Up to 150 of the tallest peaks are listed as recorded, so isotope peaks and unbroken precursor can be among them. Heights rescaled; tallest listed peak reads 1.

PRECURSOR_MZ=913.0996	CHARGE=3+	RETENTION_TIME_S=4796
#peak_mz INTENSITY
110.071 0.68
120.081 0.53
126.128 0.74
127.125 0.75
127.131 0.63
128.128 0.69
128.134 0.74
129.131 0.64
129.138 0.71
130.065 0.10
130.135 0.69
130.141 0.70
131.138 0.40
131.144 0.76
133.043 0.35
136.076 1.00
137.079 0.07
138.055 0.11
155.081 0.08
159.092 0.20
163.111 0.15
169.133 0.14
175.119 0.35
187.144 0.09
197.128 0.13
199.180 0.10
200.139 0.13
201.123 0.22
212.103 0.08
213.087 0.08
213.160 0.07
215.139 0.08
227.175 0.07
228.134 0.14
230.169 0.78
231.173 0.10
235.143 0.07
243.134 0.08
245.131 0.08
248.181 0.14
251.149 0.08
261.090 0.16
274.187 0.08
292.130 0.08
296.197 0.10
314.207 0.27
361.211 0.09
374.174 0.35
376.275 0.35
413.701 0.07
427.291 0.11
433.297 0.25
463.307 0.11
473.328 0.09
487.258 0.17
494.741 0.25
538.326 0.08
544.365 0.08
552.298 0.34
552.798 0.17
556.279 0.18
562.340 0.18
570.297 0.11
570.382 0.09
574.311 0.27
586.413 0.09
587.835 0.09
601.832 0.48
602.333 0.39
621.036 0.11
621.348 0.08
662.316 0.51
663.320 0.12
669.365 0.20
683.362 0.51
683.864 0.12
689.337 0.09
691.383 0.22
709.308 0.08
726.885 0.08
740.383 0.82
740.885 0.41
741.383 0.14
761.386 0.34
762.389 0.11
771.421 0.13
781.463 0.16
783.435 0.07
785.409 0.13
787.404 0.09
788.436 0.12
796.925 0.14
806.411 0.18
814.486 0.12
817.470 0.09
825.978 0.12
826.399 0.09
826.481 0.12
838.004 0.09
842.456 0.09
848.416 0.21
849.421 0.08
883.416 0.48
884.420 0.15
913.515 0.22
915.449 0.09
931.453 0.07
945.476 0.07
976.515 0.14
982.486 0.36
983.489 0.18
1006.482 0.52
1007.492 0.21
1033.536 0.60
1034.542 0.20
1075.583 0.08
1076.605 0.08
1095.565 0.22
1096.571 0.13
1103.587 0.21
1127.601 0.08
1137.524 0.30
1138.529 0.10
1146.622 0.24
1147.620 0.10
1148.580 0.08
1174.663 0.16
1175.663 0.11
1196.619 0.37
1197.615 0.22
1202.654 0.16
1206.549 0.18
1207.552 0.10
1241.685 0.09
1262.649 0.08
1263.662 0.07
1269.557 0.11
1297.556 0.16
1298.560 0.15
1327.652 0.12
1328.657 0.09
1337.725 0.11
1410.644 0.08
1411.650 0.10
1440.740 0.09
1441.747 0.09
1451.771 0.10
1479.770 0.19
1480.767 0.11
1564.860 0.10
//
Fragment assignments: 110.071 [immonium H]; 126.128 [reporter ion]; 127.125 [reporter ion]; 127.131 [reporter ion]; 128.128 [reporter ion]; 128.134 [reporter ion]; 129.131 [reporter ion]; 129.138 [reporter ion]; 130.135 [reporter ion]; 130.141 [reporter ion]; 131.138 [reporter ion]; 131.144 [reporter ion]; 133.043 [immonium C(cam)]; 159.092 [immonium W]; 175.119 [y1]; 230.169 [intact tag]; 231.173 [intact tag isotope]; 274.187 [y2]; 296.197 [TLV-H2O internal]; 314.207 [TLV internal]; 361.211 [b1]; 413.701 [y6²⁺]; 574.311 [y4]; 662.316 [b3]; 663.320 [b3 isotope]; 689.337 [y5]; 761.386 [b4]; 762.389 [b4 isotope]; 826.399 [y6]; 848.416 [b5]; 849.421 [b5 isotope]; 883.416 [y7]; 884.420 [y7 isotope]; 931.453 [b6-H2O]; 982.486 [y8]; 983.489 [y8 isotope]; 1006.482 [b7]; 1007.492 [b7 isotope]; 1095.565 [y9]; 1096.571 [y9 isotope]; 1137.524 [b8]; 1138.529 [b8 isotope]; 1196.619 [y10]; 1197.615 [y10 isotope]; 1269.557 [a9]; 1297.556 [b9]; 1298.560 [b9 isotope]; 1327.652 [y11]; 1328.657 [y11 isotope]; 1410.644 [b10]; 1411.650 [b10 isotope]; 1440.740 [y12]; 1441.747 [y12 isotope]
Putative peptide: [+229.1629]-MWDVSTGMC[+57.0215]LMTLVGHDNWVR [secure]
PTMs: a TMT 6/10/11-plex tag on the N-terminus and carbamidomethylation on C9
Theoretical neutral mass: 2736.2847 Da
Error: -2.8 ppm
Explained intensity: 51%
Bond coverage: 17 of 20
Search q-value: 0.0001
From protein: Platelet-activating factor acetylhydrolase IB subunit beta (Pafah1b1, P63005)
Location: 322-342
Protein's organism: Mus musculus
Order not fixed by the main ion series: W2-D3, T6-G7, N18-W19

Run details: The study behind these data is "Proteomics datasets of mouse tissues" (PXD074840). The sample analysed here came from Mus musculus. Conditions of this sample: strain: C57BL/6N; sex: male and female mixed in TMT set. Protein cleavage by trypsin. The fragmentation method was HCD, and the measurements were made on Orbitrap Exploris 240.